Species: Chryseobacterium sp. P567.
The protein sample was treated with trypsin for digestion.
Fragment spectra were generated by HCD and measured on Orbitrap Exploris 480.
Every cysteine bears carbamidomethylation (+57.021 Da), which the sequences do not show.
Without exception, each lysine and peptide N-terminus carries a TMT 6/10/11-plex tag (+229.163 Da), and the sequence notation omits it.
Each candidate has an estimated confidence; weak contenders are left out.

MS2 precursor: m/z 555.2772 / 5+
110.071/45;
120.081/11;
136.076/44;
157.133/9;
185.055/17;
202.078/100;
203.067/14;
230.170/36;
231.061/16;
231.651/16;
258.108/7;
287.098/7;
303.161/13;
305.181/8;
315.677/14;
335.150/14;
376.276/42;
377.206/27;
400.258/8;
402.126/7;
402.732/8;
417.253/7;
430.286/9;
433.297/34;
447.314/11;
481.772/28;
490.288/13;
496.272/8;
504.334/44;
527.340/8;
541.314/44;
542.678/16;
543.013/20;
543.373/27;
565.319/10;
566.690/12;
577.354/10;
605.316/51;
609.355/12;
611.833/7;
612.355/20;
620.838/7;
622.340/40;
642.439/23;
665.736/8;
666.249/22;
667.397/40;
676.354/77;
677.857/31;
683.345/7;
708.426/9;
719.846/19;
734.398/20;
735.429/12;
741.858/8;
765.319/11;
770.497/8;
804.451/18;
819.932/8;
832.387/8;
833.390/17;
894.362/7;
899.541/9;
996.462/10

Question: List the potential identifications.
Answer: M[+15.9949]IDALDDDGNLNEHGLHYAGK (prob. 0.99)

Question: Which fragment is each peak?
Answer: 110.071 [H immonium], 136.076 [Y immonium], 203.067 [internal DD-CO], 230.170 [cleaved tag], 231.061 [internal DD], 287.098 [internal DGN], 376.276 [y(1)], 377.206 [b(1)], 402.126 [internal DDGN], 402.732 [y(5)²⁺], 433.297 [y(2)], 490.288 [b(2)], 504.334 [y(3)], 541.314 [b(3)-CH4SO], 605.316 [b(3)], 611.833 [y(9)-H2O²⁺], 612.355 [b(4)-CH4SO], 620.838 [y(9)²⁺], 667.397 [y(4)], 676.354 [b(4)], 677.857 [y(10)²⁺], 734.398 [y(11)²⁺], 804.451 [y(5)], 819.932 [y(13)²⁺]